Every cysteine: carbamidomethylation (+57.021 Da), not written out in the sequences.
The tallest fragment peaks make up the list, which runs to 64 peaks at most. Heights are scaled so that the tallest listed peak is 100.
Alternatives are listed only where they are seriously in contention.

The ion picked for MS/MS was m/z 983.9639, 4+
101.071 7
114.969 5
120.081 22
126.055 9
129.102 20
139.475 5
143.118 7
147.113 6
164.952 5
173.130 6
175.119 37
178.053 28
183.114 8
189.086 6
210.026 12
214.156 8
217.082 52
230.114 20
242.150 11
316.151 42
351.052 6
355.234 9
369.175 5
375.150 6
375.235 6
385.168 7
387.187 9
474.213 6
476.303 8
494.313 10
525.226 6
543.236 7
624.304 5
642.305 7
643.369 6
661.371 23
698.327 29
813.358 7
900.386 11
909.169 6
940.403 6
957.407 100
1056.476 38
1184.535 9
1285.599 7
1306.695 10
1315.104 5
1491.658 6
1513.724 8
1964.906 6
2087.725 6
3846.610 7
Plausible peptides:
#1 SEVASSVFSSSSTQGVTNHAPLSGESLTQVGSDCYTVR selected as M+1 [0.90]
Modifications: only the fixed ones
Chemical formula: C163H259N47O64S
Theoretical neutral mass: 3930.8178 Da
Matched intensity: 59%
Bond coverage: 11 of 37
Observed mass: 3931.826 Da (M+1 peak)
Stretches of unproven order: S1-E2, S5-T28, C34-Y35, T36-V37
Labelled peaks:
imm(Q) 101.071
imm(F) 120.081
y1 175.119
a2 189.086
b2 217.082
int(TQ) 230.114
b3 316.151
b4-H2O 369.175
y3 375.235
b4 387.187
b6-H2O 543.236
b7-H2O 642.305
y5 698.327
y6 813.358
y7 900.386
y8 957.407
y9 1056.476
y10 1184.535

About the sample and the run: This one is from Homo sapiens. Experimental condition: material: colon tissue; method: LC-MS/MS, Q Exactive HF. The sample was digested using trypsin. The experiment used HCD for fragmentation.